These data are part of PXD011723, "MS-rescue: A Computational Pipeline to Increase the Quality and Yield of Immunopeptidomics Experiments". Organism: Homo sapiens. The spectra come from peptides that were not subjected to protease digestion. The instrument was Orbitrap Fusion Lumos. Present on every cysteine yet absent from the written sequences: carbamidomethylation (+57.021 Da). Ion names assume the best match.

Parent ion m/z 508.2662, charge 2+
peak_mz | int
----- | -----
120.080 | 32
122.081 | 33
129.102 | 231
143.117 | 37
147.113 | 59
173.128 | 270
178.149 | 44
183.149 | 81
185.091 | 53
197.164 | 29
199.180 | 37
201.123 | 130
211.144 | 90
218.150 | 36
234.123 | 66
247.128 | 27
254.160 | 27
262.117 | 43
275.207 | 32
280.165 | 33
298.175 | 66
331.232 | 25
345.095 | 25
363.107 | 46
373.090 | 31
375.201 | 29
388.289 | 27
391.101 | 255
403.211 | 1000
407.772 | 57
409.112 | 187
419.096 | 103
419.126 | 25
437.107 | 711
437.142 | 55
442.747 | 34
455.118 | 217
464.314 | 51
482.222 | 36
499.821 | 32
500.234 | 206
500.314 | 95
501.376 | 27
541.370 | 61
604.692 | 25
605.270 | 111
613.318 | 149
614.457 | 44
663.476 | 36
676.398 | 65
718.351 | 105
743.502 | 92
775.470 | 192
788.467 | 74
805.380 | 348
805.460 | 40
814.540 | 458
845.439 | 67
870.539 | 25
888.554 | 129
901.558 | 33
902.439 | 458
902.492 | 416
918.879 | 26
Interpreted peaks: 403.211 -> y3 +PRM, 605.270 -> y5 +SD, 718.351 -> y6 +I, 805.380 -> y7 +S, 902.439 -> y8 +P, 211.144 -> b2 +LP, 298.175 -> b3 +S, 613.318 -> b6 +ISD, 280.165 -> b3-H2O, 183.149 -> a2, 500.234 -> int(PSISD)
Call: LPSISDPRM
Est. probability: 99%
Close rivals: n/a
Modified residues: none; Calculated mass: 1014.5168 Da; Mass error: +1.0 ppm; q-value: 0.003; Protein: Runt-related transcription factor 1 (RUNX1, Q01196); Residues: 312-320; Taxon: Homo sapiens; Observed mass: 1014.518 Da